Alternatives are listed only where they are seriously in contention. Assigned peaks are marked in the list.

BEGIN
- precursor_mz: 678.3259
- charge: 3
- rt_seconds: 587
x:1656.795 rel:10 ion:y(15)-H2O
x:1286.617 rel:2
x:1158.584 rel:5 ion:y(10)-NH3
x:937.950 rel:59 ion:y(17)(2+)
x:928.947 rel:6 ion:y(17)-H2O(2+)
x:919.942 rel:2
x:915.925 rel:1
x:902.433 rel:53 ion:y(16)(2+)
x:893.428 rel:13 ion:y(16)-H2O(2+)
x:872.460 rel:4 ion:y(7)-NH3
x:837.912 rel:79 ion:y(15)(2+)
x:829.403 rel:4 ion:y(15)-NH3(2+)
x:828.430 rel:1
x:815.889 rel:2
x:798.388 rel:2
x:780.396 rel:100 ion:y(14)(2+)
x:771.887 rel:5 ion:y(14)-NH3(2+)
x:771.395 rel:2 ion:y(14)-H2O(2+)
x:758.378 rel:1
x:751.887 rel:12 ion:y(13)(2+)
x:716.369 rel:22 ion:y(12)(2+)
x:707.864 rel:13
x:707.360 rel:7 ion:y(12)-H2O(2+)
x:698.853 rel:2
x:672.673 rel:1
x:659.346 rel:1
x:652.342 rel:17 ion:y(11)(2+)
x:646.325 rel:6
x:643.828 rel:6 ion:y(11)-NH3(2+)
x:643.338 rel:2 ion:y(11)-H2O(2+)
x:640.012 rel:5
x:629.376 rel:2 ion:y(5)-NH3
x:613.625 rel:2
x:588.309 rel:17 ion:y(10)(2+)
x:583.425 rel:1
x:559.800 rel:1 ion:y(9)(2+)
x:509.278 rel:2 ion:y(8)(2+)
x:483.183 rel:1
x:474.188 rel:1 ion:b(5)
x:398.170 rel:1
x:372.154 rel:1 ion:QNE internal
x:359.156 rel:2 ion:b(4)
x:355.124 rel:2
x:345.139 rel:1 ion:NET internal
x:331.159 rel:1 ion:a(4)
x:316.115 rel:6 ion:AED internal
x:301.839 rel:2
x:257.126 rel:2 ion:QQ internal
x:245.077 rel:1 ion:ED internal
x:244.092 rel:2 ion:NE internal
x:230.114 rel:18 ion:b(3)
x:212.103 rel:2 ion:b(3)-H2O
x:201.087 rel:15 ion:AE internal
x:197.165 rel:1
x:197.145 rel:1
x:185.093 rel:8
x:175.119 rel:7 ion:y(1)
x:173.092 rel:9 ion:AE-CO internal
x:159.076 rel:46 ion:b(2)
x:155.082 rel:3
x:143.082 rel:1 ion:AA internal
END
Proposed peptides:
1. SAAEDGAQQGTQNETLTRR, 0.99
Molecular formula: C79H133N29O34 | Monoisotopic mass: 2031.9570 Da | Mass error: -0.5 ppm | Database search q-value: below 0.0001 | Protein match: Tropomyosin (SMACR_07536, A0A8S9A0W7) | Organism: Sordaria macrospora | Precursor neutral mass: 2031.956 Da

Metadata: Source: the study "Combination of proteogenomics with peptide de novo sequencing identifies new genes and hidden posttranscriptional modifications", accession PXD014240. Taxonomy: Sordaria macrospora. Proteolysis: trypsin.